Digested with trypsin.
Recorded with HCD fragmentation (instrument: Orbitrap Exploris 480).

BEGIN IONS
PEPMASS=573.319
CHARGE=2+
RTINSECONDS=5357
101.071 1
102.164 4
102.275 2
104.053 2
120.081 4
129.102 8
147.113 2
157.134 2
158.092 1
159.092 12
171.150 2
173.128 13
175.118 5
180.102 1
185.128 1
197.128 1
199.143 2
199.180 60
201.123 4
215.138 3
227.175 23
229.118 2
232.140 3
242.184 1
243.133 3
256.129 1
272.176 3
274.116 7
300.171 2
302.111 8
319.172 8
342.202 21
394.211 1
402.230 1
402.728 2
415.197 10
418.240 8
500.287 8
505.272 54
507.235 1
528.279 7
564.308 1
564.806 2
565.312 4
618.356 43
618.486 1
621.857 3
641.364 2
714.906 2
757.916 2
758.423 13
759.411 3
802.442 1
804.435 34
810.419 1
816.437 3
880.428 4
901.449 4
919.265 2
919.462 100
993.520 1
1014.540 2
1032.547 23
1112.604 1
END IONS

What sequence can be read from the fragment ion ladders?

Precursor m/z = 573.319, charge = 2+, neutral mass = 1144.623 Da.

y series, reading in from the C-terminus, initial value water plus a proton (19.018):
y1 175.118: +156.100 = R
y2 232.140: +57.022 = G
y3 319.172: +87.032 = S
y4 418.240: +99.068 = V
y5 505.272: +87.032 = S
y6 618.356: +113.084 = L/I
y7 804.435: +186.079 = W
y8 919.462: +115.027 = D
y9 1032.547: +113.085 = L/I
What is left from the last y ion to MH+: 113.08 = L/I

The b series is read from the N-terminus and starts from a proton (1.007):
b2 227.175: +226.168 = a mass that would fit L/I + L/I
b3 342.202: +115.027 = D
b4 528.279: +186.077 = W
b5 641.364: +113.085 = L/I

The match is ILDWLSVSGR (calculated mass 1144.624 Da). Caveat: nothing in these steps tells L from I.

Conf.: almost certain
Interpreted peaks:
175.118 y1
232.140 y2
319.172 y3
418.240 y4
505.272 y5
618.356 y6
804.435 y7
919.462 y8
1032.547 y9
227.175 b2
342.202 b3
528.279 b4
641.364 b5
158.092 y1-NH3
394.211 y7-NH3 2+
901.449 y8-H2O
1014.540 y9-H2O
199.180 a2
500.287 a4
564.308 precursor-H2O 2+
564.806 precursor-NH3 2+
173.128 LS-CO internal
201.123 LS internal
229.118 LD internal
272.176 WL-CO internal
274.116 DW-CO internal
300.171 WL internal
302.111 DW internal
415.197 LDW internal
159.092 W immonium